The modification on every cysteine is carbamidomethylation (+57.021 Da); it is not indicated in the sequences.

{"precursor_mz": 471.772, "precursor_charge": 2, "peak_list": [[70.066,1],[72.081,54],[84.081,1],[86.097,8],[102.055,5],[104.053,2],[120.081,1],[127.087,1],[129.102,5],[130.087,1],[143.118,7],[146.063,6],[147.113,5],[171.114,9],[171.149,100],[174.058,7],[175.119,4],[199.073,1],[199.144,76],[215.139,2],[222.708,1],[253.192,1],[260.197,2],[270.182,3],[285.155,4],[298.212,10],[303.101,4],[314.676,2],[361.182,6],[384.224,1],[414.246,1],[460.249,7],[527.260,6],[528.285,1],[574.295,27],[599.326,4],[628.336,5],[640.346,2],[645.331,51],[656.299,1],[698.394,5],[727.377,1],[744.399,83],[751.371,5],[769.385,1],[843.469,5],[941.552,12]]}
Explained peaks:
mz,ion
175.119,y(1)+
361.182,y(3)+
460.249,y(4)+
574.295,y(5)+
645.331,y(6)+
744.399,y(7)+
843.469,y(8)+
199.144,b(2)+
298.212,b(3)+
727.377,y(7)-NH3+
171.149,a(2)+
143.118,int(VA-CO)
171.114,int(VA)
270.182,int(VVA)
285.155,int(VAN)
384.224,int(VVAN)
72.081,V immonium
Leading candidate: VVVANVT(fo)GR, fairly high
Calculated mass: 941.5294 Da | Share of listed intensity explained: 82% | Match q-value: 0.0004 | Neutral mass: 941.529 Da | Order taken from the database: T7-G8

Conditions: Sample source (organism): Arabidopsis thaliana. Sample conditions: strain: Col-0; material: root; treatment: biotin 150 µM, 1 h; extract: streptavidin pull-down of biotinylated proteins. The protease used was trypsin. Data acquired on Q Exactive HF. Peaks come from MaxQuant's processed lists, in which most multiply charged fragments are given as 1+.